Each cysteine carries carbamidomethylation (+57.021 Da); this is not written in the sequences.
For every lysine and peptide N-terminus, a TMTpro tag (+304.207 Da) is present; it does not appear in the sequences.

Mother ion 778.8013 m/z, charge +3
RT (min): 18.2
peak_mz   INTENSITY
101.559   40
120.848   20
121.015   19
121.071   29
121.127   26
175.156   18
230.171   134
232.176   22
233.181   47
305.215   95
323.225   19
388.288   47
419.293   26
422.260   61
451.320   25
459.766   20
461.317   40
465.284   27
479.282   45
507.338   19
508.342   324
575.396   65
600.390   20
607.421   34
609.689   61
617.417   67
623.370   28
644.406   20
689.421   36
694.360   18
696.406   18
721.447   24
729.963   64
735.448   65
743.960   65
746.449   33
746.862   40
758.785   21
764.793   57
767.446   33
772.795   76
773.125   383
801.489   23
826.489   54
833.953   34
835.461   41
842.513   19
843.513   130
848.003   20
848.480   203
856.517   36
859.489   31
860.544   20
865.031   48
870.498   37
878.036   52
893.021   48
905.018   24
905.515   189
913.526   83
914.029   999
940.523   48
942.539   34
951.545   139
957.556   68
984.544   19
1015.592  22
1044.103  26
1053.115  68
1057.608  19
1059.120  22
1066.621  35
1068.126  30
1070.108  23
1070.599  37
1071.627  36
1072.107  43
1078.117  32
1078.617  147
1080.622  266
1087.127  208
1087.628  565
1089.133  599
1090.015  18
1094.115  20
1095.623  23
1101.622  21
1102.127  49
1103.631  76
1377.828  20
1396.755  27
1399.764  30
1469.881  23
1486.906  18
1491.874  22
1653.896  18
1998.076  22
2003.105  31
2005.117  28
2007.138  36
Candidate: RRPENPKPQDGK - 0.99
Mods: only the fixed ones | Calculated monoisotopic mass: 2333.3749 Da | Mass error: +3.0 ppm | Protein: Y-box-binding protein 1 (YBX1, P67809) | Protein positions: 290-301 | Neutral mass: 2333.382 Da | Residues the ladder does not order: P3-E4, P6-K7, P8-Q9
Fragment ions: tag ion (305.215); b4^2 (422.260); y1 (451.320); b1 (461.317); b5^2 (479.282); y2 (508.342); b2-17 (600.390); b2 (617.417); y3 (623.370); int. NPK (644.406); y7^2 (689.421); b7-17^2 (735.448); b7^2 (743.960); y8^2 (746.449); p-18^3 (772.795); p-17^3 (773.125); b4-17 (826.489); b4 (843.513); b9-17^2 (848.003); y5 (848.480); b9^2 (856.517); y10^2 (859.489); int. PENPK (870.498); b10-18^2 (905.018); b10-17^2 (905.515); b10^2 (914.029); b5-17 (940.523); b11^2 (942.539); b5 (957.556); y7 (1377.828); b7-17 (1469.881); b7 (1486.906); y8 (1491.874)

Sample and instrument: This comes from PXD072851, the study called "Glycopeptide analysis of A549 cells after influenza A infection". Cells lysed in strong lysis buffer, trypsin digestion, TMT labelling, glycopeptide enrichment with phenylboronic acid beads (glyco proteome), off-line pre-fractionation, nano-LC-MS/MS on Orbitrap (Q Exactive Plus / Exploris 480). Protease for the digest: trypsin. The peptide ions were fragmented by HCD.